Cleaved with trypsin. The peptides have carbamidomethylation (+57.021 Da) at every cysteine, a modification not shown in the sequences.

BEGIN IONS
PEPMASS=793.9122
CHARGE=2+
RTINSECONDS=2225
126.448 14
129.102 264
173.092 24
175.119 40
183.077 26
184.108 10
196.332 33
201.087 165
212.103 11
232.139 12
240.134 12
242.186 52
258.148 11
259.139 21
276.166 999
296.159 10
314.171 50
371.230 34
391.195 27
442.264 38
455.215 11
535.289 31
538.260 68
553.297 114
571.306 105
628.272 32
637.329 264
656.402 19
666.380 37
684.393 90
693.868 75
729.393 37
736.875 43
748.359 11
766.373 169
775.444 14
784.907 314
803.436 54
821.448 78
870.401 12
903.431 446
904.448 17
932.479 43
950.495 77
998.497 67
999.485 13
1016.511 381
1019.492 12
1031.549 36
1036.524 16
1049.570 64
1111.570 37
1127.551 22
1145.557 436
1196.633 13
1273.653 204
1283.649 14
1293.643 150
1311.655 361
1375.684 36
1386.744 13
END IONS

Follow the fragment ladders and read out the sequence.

The precursor, m/z 793.9122 with charge state 2+, has neutral mass 1585.810 Da.

y ladder as read from the C-terminus, with water plus a proton (19.018) as the base:
y1 175.119: +156.101 = R
y2 276.166: +101.047 = T
y3 391.195: +115.029 = D
y4 538.260: +147.065 = F
y5 637.329: +99.069 = V
y6 766.373: +129.044 = E
y7 903.431: +137.058 = H
y8 1016.511: +113.080 = L/I
y9 1145.557: +129.046 = E
y10 1273.653: +128.096 = K
y11 1386.744: +113.091 = L/I
The whole peptide (MH+) lies 200.07 above the last y ion, matching tentatively A + E, order unknown

b ladder, read from the N-terminal end, beginning with a proton (1.007):
b2 201.087: +200.080 = tentatively A + E, order unknown
b3 314.171: +113.084 = L/I
b4 442.264: +128.093 = K
b5 571.306: +129.042 = E
b6 684.393: +113.087 = L/I
b7 821.448: +137.055 = H
b8 950.495: +129.047 = E
b9 1049.570: +99.075 = V
b10 1196.633: +147.063 = F
b11 1311.655: +115.022 = D
What is left from the last b ion to MH+ less water: 257.15 = tentatively E + K, or R + T, order unknown

From these steps alone: {200.080}LKELHEVFDTR. Leu and Ile weigh the same, so both are written L.

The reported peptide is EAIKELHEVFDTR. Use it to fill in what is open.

200.080 = EA (calculated 200.080)
Total: 1585.810 Da calculated, 1585.810 Da from the precursor.

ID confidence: firm
Identified fragments: 173.092 [a2]; 175.119 [y1]; 183.077 [b2-H2O]; 201.087 [b2]; 242.186 [int(IK)]; 259.139 [y2-NH3]; 276.166 [y2]; 296.159 [b3-H2O]; 314.171 [b3]; 371.230 [int(IKE)]; 391.195 [y3]; 442.264 [b4]; 538.260 [y4]; 553.297 [b5-H2O]; 571.306 [b5]; 637.329 [y5]; 656.402 [a6]; 666.380 [b6-H2O]; 684.393 [b6]; 693.868 [y11++]; 729.393 [y12++]; 748.359 [y6-H2O]; 766.373 [y6]; 784.907 [parent-H2O++]; 803.436 [b7-H2O]; 821.448 [b7]; 903.431 [y7]; 932.479 [b8-H2O]; 950.495 [b8]; 998.497 [y8-H2O]; 999.485 [y8-NH3]; 1016.511 [y8]; 1031.549 [b9-H2O]; 1049.570 [b9]; 1127.551 [y9-H2O]; 1145.557 [y9]; 1196.633 [b10]; 1273.653 [y10]; 1293.643 [b11-H2O]; 1311.655 [b11]; 1386.744 [y11]